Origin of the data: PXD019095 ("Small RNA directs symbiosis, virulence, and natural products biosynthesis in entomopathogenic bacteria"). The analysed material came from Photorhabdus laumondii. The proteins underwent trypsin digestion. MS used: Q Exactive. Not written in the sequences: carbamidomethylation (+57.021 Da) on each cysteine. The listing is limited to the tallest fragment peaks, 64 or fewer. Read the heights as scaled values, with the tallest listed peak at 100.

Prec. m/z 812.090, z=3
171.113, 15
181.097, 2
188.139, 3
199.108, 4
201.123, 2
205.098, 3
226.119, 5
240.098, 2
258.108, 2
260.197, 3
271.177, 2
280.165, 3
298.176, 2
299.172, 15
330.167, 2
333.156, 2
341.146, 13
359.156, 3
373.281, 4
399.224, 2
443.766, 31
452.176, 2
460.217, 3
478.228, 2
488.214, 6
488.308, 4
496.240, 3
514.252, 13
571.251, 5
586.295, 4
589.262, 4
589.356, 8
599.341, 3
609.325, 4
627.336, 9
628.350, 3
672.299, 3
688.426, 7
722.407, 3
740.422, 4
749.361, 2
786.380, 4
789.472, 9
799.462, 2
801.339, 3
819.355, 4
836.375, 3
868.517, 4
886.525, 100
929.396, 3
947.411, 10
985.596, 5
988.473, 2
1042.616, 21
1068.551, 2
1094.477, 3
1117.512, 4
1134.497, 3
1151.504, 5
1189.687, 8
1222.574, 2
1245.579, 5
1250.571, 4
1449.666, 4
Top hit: GLQPQDFTTEQFGVPTVTDILK (prob. 0.99)
PTMs: none
Elemental formula: C110H172N26O36
Monoisotopic mass: 2433.2428 Da
Share of listed intensity explained: 80%
Cleavages seen: 15 of 21
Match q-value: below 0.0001
Taxon: Photorhabdus laumondii
Observed mass: 2433.248 Da
Stretches of unproven order: G1-L2, P4-F7, L21-K22
Peak annotations:
m/z 260.197: y2 +LK
m/z 373.281: y3 +I
m/z 488.308: y4 +D
m/z 589.356: y5 +T
m/z 688.426: y6 +V
m/z 789.472: y7 +T
m/z 886.525: y8 +P
m/z 443.766: y8²⁺
m/z 985.596: y9 +V
m/z 1042.616: y10 +G
m/z 1189.687: y11 +F
m/z 1068.551: y19²⁺
m/z 171.113: b2 +GL
m/z 299.172: b3 +Q
m/z 786.380: b7
m/z 988.473: b9 +TT
m/z 1117.512: b10 +E
m/z 1245.579: b11 +Q
m/z 1449.666: b13 +FG
m/z 868.517: y8-H2O
m/z 271.177: a3
m/z 181.097: PT-H2O internal
m/z 199.108: PT internal
m/z 201.123: TV internal
m/z 205.098: FG internal
m/z 226.119: QP internal
m/z 240.098: EQ-H2O internal
m/z 258.108: EQ internal
m/z 280.165: VPT-H2O internal
m/z 298.176: VPT internal
m/z 330.167: TDI internal
m/z 333.156: QFG internal
m/z 341.146: PQD internal
m/z 359.156: TEQ internal
m/z 399.224: PTVT internal
m/z 488.214: PQDF internal
m/z 514.252: PTVTD internal
m/z 589.262: PQDFT internal
m/z 627.336: PTVTDI internal
m/z 628.350: PTVTDI internal iso1